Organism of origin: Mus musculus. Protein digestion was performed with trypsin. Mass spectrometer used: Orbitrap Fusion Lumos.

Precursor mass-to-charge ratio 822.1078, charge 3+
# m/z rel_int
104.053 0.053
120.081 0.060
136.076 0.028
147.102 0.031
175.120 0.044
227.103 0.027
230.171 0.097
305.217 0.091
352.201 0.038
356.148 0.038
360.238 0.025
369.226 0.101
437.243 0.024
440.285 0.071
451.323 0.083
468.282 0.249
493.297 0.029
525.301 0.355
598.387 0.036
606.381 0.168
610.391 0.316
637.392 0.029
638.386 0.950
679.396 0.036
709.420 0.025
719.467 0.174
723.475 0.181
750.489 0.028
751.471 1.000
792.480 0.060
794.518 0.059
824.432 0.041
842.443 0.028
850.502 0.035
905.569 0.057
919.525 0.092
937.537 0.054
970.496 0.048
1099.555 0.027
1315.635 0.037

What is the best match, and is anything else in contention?
[+304.2071]-TSLIMSLVSEEFPEEVPPR [high]

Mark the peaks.
175.120	y1+
369.226	y3+
970.496	y8+
1099.555	y9+
1315.635	y11+
493.297	b2+
606.381	b3+
719.467	b4+
850.502	b5+
937.537	b6+
352.201	y3-NH3+
919.525	b6-H2O+
104.053	imm M
120.081	imm F
305.217	cleaved tag

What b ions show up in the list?
b2, b3, b4, b5 and b6.

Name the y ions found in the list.
y1, y3, y8, y9 and y11.